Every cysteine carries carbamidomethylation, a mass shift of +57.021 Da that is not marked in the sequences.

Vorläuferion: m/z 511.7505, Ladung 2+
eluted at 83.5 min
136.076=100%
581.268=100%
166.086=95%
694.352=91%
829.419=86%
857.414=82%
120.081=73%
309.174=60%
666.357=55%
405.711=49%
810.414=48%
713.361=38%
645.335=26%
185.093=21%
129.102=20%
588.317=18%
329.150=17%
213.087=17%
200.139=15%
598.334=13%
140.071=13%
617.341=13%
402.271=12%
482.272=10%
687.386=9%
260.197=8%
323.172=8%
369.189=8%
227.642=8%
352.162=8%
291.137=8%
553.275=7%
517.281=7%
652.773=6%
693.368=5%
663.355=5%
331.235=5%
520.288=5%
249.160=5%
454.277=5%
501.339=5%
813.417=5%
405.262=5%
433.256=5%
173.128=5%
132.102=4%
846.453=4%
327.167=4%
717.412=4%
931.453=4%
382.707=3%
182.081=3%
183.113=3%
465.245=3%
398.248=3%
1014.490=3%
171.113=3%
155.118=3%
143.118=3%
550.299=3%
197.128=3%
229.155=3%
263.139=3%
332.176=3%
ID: [Gln->pyro-Glu]-QTPDRLYF, high, 99%
Molecular formula: C48H67N11O14
Monoisotopic mass: 1021.4869 Da
Explained intensity: 75%
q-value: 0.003
Taxon: Homo sapiens
Identified fragments:
mz,ion
166.09,y1
329.15,y2
598.33,y4
713.36,y5
810.41,y6
405.71,y6^2
213.09,b2
581.27,b5
291.14,b5^2
694.35,b6
857.41,b7
185.09,a2
553.28,a5
666.36,a6
829.42,a7
369.19,PDR internal
433.26,RLY internal
482.27,PDRL internal
645.34,PDRLY internal
120.08,imm. F
136.08,imm. Y
Looks chimeric with: KSLGMAVEDTVAAKL, charge 3, m/z 511.62; its peaks: y1 132.10, y2 260.20, y3 331.24, y4 402.27, y5 501.34, b5 517.28, b6 588.32, b7 687.39, y7 717.41, y8 846.45, b9 931.45

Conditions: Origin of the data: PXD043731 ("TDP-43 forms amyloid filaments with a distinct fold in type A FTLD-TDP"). In terms of species, the sample is from Homo sapiens. Cleaved with chymotrypsin. Fragmentation: HCD; instrument: Orbitrap Eclipse.